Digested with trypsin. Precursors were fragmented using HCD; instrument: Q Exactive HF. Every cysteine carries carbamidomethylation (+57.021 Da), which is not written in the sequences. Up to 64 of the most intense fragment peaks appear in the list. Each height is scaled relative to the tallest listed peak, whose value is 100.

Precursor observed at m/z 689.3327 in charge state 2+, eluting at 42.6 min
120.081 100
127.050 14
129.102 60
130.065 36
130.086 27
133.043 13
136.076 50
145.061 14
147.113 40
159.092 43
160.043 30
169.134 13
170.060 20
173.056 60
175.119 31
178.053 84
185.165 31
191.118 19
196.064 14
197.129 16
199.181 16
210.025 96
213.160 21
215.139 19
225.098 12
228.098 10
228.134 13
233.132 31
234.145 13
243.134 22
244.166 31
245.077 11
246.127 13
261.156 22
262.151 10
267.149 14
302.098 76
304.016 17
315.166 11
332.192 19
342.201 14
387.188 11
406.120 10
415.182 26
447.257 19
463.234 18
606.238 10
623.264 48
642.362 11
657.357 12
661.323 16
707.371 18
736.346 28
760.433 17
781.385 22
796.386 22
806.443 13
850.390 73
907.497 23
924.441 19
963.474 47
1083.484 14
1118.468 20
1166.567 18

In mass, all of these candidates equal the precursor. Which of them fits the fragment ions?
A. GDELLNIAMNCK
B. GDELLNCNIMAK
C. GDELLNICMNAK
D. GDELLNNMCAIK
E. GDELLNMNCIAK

The answer is C. For the b and y ions, the match counts are 8 for A, 7 for B, 10 for C, 8 for D and 7 for E.

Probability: 0.99
Fragment assignments:
y1-H2O: 129.102
y1-NH3: 130.086
immonium C(cam): 133.043
a2: 145.061
y1: 147.113
b2: 173.056
b3: 302.098
y3-NH3: 315.166
y3: 332.192
a4: 387.188
CMN internal: 406.120
b4: 415.182
y4: 463.234
y5-NH3: 606.238
y5: 623.264
y6: 736.346
y7: 850.390
y8: 963.474